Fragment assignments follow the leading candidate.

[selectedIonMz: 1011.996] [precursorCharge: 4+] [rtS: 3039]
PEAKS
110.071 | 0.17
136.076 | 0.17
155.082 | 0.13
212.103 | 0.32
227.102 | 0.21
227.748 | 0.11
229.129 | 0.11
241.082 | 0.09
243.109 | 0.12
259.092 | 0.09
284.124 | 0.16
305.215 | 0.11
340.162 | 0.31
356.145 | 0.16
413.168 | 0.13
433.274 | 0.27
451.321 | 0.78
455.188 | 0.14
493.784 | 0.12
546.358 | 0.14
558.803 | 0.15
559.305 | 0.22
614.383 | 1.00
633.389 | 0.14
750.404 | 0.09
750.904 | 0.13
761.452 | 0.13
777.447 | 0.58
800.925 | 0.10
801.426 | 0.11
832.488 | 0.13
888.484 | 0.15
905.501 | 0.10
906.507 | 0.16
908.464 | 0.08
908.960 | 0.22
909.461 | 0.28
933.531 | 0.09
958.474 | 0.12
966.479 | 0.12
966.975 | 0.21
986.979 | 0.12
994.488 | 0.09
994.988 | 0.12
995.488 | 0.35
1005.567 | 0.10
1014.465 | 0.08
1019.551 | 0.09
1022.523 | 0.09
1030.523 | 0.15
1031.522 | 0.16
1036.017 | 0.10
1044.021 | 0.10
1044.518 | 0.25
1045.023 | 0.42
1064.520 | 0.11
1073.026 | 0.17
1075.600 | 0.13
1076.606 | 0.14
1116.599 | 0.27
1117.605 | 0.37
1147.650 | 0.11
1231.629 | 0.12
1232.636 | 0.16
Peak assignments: 451.321: y1 +K(+304.21), 614.383: y2 +Y, 777.447: y3 +Y, 905.501: y4 +Q, 1019.551: y5 +N, 1116.599: y6 +P, 558.803: y6^2+, 1231.629: y7 +D, 1014.465: y25^3+, 433.274: b1 +(+304.21)-Q, 546.358: b2 +L, 633.389: b3 +S, 761.452: b4 +Q, 832.488: b5 +A, 933.531: b6 +T, 1075.600: b8 +AA, 750.404: b12^2+, 800.925: b13^2+ +T, 908.960: b15^2+ +TD, 994.488: b17^2+ +NG, 1044.021: b18^2+ +V, 888.484: y4-NH3, 155.082: int(GP), 212.103: int(PN), 227.102: int(PE), 241.082: int(EE-H2O), 243.109: int(NQ), 259.092: int(EE), 284.124: int(GPE), 340.162: int(HTT), 356.145: int(PEE), 413.168: int(GPEE), 455.188: int(TN(+0.98)HT), 110.071: immonium H, 136.076: immonium Y, 305.215: intact tag, 750.904: b12^2+ 13C, 801.426: b13^2+ 13C, 909.461: b15^2+ 13C, 994.988: b17^2+ 13C, 1076.606: b8 13C, 1232.636: y7 13C
First choice: (+304.21)-QLSQATAAATN(+0.98)HTTDNGVGPEEESVDPNQYYK(+304.21) [0.60]; or (+304.21)-QLSQATAAATNHTTDN(+0.98)GVGPEEESVDPNQYYK(+304.21) [0.35]
The fragments leave the site open.
Protein match: Lysine--tRNA ligase (KARS1, Q15046)
Residues: 47-78
Observed mass: 4043.955 Da

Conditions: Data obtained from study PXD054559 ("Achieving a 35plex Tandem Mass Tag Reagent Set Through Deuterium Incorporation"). Organism(s): Homo sapiens. Sample conditions: material: cells. Digestion was done with trypsin. These are HCD spectra.